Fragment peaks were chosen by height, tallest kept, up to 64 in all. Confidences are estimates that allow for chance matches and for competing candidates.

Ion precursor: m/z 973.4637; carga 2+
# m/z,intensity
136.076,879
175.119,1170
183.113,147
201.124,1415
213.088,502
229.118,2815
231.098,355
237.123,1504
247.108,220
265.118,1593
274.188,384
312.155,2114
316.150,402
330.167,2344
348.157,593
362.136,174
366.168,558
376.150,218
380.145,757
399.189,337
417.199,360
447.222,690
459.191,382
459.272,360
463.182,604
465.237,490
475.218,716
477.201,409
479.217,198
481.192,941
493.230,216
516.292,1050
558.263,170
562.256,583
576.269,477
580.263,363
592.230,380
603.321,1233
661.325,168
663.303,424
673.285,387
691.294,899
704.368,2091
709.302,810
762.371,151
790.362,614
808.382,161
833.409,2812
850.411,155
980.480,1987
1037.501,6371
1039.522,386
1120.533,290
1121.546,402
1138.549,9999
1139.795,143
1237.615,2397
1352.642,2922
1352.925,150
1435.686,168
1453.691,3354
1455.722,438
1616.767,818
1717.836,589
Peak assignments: 1138.549 (y11), 1037.501 (y10), 1453.691 (y14), 1352.642 (y13), 229.118 (b2), 833.409 (y8), 1237.615 (y12), 330.167 (b3), 312.155 (b3-H2O), 704.368 (y7), 980.480 (y9), 265.118 (int. TY), 237.123 (int. TY-CO), 201.124 (a2), 603.321 (y6), 175.119 (y1), 516.292 (y5), 481.192 (int. TYTD), 691.294 (b6-H2O), 136.076 (Imm-Y), 1616.767 (y15), 709.302 (b6), 380.145 (int. YTD), 475.218 (b4-H2O), 790.362 (b7-H2O), 348.157 (int. TYT-H2O), 366.168 (int. TYT), 213.088 (int. ET-H2O), 465.237 (a4), 576.269 (b5-H2O), 316.150 (int. TDV), 1121.546 (y11-H2O isotope), 274.188 (y2), 417.199 (int. TDVT), 459.272 (y4), 231.098 (int. ET), 1120.533 (y11-H2O), 247.108 (int. TY-H2O), 493.230 (b4), 479.217 (int. YTDV), 362.136 (int. YTD-H2O), 1435.686 (y14-H2O), 808.382 (b7)
Interpretation: VETYTDVTGFETSGGQVR (prob. 0.99)
PTMs: none | Mass error: +3.3 ppm | Protein: Sarcosine oxidase, beta subunit family protein (MXAN_3963, Q1D5D0) | Residues: 282-299 | Measured neutral mass: 1944.913 Da | Residues whose order the peaks leave open: V1-E2, G15-Q16

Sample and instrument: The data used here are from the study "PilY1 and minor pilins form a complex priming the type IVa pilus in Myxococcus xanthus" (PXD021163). The sample originates from Myxococcus xanthus DK 1622. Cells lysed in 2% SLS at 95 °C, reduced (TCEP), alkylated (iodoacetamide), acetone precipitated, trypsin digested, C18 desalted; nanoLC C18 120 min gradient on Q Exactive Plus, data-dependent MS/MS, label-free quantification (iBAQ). Conditions of this sample: strain: DK1622 derivative. Enzyme used for proteolysis: trypsin.